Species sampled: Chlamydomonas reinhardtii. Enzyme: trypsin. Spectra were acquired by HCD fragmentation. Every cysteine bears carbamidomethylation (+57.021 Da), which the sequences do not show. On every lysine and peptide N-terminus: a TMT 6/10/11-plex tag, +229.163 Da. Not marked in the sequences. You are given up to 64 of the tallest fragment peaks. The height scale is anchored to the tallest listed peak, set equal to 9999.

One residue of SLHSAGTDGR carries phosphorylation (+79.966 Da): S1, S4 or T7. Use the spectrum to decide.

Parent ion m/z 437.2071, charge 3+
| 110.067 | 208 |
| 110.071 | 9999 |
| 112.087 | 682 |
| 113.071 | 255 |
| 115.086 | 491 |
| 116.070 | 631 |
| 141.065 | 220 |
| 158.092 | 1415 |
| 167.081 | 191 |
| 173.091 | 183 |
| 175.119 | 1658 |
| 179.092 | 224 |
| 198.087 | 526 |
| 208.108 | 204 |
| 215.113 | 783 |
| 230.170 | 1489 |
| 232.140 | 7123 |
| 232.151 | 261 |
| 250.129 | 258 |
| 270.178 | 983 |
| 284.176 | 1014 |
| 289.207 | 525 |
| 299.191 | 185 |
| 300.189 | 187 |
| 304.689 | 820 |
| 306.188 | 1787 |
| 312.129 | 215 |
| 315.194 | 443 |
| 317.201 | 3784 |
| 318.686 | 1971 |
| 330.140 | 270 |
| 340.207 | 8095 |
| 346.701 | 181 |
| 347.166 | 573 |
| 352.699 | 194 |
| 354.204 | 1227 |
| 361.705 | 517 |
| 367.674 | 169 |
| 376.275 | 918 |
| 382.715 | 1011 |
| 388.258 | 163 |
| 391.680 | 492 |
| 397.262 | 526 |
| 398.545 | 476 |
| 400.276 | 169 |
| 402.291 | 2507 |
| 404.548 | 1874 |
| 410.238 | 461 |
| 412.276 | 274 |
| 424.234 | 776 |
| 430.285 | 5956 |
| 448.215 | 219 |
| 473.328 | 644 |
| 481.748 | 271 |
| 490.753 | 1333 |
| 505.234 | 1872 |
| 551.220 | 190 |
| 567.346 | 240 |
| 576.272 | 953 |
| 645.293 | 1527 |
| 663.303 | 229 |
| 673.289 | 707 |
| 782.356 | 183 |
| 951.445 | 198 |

The site turns out to be S4: SLHS[Phospho]AGTDGR. S4 fits b3++ at 284.176, b1 at 317.201 and b2 at 430.285; the alternative, S1, fails to. The ions b4++ at 367.674, y5 at 505.234 and y6 at 576.272 fit S4 and not T7.

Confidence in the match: 0.99
Identified fragments:
110.07	immonium H
112.09	immonium R-NH3
158.09	y1-NH3
175.12	y1
215.11	y2-NH3
230.17	intact tag
232.14	y2
284.18	b3++
289.21	a1
317.20	b1
318.69	b4-H3PO4++
330.14	y3-NH3
347.17	y3
354.20	b5-H3PO4++
367.67	b4++
382.72	b6-H3PO4++
391.68	y8-H3PO4++
402.29	a2
404.55	p-H3PO4+++
412.28	b2-H2O
430.29	b2
448.22	y4
490.75	b8-H3PO4++
505.23	y5
567.35	b3
576.27	y6
645.29	y7-H3PO4
782.36	y8-H3PO4